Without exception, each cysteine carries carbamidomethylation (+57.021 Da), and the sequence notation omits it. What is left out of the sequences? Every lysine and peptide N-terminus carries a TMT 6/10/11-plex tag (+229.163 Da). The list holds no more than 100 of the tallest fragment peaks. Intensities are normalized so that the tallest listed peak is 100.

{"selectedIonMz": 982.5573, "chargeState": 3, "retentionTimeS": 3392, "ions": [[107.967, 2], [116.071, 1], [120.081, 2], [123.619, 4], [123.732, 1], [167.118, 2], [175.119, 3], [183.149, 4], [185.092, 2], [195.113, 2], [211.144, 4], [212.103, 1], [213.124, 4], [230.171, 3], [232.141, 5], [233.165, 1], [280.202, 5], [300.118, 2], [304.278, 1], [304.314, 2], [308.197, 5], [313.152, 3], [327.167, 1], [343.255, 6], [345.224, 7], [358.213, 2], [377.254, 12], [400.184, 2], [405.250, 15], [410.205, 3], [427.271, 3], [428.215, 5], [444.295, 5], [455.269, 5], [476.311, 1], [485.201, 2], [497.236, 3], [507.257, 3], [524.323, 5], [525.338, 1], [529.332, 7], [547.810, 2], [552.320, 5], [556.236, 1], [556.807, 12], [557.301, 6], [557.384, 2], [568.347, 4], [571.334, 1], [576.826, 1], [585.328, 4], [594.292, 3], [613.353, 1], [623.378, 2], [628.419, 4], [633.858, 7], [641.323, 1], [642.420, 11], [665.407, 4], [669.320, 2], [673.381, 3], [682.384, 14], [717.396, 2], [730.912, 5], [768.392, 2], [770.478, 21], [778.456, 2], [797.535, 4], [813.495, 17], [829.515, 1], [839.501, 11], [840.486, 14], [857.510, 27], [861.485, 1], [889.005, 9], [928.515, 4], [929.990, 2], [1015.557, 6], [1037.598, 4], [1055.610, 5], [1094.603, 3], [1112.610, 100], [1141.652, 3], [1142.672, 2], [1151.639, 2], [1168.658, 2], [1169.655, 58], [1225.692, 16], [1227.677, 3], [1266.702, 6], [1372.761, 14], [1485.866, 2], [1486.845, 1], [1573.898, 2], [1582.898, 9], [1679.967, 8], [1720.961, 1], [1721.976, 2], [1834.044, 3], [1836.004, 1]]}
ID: LWLQSPTGGPPPIFLPSDGQALVLGR
Confidence: 0.99
Modified residues: only the fixed ones
Calculated monoisotopic mass: 2944.6378 Da
Precursor mass error: +4.2 ppm
Share of listed intensity explained: 63%
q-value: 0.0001
Observed mass: 2944.650 Da
Annotated peaks:
* 1169.655 = b9
* 857.510 = b5
* 770.478 = b4
* 813.495 = y8
* 1225.692 = y12
* 405.250 = internal PPPI
* 1372.761 = y13
* 840.486 = y16++
* 556.807 = y11++
* 642.420 = b3
* 839.501 = b5-H2O
* 1582.898 = y15
* 889.005 = y17++
* 1679.967 = y16
* 345.224 = y3
* 529.332 = b2
* 343.255 = b1
* 1266.702 = b10
* 1015.557 = y10
* 232.141 = y2
* 552.320 = internal PPPIF
* 455.269 = internal PPIF
* 308.197 = internal PPI
* 444.295 = y4
* 1055.610 = b7
* 211.144 = internal PI
* 628.419 = y6
* 928.515 = y9
* 183.149 = internal PI-CO
* 568.347 = internal PPIFL
* 1037.598 = b7-H2O
* 665.407 = internal PPPIFL
* 313.152 = internal QSP
* 1141.652 = a9
* 427.271 = y4-NH3
* 175.119 = y1
* 507.257 = internal PTGGPP
* 1834.044 = b15
* 410.205 = internal PTGGP
* 230.171 = whole tag
* 120.081 = immonium F
* 557.384 = y5
* 547.810 = y11-H2O++
* 485.201 = internal PSDGQ
* 195.113 = internal PP
* 1573.898 = b13
* 1151.639 = b9-H2O
* 167.118 = internal PP-CO
* 358.213 = internal PIF
* 185.092 = internal SP
* 1721.976 = b14 iso1
* 300.118 = internal PSD
* 1720.961 = b14
* 556.236 = internal PSDGQA
* 212.103 = internal GGP
* 613.353 = y12++
* 829.515 = a5

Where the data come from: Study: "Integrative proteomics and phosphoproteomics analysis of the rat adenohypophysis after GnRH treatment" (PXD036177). The sample under study is from Rattus norvegicus. Sample conditions: material: adenohypophysis; multiplexed conditions: negative control and GnRH (gonadorelin) treated. Peptides were produced with trypsin as the protease. Fragmentation by HCD; spectra measured on Q Exactive HF.